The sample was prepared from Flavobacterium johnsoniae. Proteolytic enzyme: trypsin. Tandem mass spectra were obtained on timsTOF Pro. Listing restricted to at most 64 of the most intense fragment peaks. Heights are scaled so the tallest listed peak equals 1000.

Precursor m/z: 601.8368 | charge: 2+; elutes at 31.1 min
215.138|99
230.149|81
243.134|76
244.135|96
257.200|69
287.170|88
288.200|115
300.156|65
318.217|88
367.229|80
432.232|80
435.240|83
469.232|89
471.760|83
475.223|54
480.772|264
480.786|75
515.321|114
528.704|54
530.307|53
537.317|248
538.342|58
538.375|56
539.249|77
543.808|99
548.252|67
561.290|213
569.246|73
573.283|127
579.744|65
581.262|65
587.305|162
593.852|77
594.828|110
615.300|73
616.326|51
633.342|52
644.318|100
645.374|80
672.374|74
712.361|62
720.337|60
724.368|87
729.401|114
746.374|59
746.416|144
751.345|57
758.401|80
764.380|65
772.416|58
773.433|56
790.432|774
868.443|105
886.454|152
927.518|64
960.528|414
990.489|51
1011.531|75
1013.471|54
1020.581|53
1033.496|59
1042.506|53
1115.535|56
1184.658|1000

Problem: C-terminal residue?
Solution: Residue: lysine (K).

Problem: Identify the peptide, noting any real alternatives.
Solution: ELGITKEDIGK (99%)

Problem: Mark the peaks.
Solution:
a2 215.138
b2 243.134
b3 300.156
y9 2+ 480.772
y10 2+ 537.317
y5 561.290
y7-H2O 772.416
y7 790.432
b8-H2O 868.443
b8 886.454
y9 960.528